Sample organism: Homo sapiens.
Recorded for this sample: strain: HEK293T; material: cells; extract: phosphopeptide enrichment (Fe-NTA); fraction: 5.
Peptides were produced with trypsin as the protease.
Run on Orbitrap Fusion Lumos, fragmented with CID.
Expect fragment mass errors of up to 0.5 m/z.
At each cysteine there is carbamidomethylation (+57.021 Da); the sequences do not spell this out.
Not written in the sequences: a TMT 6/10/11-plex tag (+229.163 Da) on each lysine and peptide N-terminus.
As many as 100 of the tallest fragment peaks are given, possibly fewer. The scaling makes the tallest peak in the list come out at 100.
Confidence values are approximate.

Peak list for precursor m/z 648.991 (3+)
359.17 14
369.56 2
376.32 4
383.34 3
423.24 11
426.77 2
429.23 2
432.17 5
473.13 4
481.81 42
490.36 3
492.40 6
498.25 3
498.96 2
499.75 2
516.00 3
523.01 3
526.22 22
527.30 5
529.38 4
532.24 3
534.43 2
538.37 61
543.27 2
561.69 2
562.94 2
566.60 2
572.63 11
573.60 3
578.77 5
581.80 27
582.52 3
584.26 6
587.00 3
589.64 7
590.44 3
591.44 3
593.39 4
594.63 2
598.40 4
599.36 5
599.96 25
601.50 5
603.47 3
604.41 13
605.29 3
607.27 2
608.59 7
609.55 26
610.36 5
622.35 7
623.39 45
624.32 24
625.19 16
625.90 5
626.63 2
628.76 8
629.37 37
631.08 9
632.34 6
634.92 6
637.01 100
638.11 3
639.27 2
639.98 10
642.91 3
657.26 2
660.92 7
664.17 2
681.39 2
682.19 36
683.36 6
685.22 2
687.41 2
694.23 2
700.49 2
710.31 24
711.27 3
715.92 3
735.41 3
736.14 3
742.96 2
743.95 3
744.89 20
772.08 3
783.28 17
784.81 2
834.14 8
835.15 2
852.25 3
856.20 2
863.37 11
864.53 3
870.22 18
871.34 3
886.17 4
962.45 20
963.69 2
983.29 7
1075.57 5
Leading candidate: AQSPSYVISTGVS(ph)PSR - 0.99
Mods: phosphorylation on S13
Intensity explained: 44%
Species: Homo sapiens
Measured neutral mass: 1943.951 Da
Peak labels: 359.17 y3 | 429.23 b2 | 481.81 b7 2+ | 498.25 b3-H2O | 526.22 y4 | 538.37 b8 2+ | 581.80 b9 2+ | 584.26 y6-H3PO4 | 623.39 y11 2+ | 625.19 y5 | 682.19 y6 | 710.31 b12 2+ | 744.89 b13-H3PO4 2+ | 783.28 y7 | 863.37 b6 | 864.53 b6 isotope | 870.22 y8 | 871.34 y8 isotope | 962.45 b7 | 1075.57 b8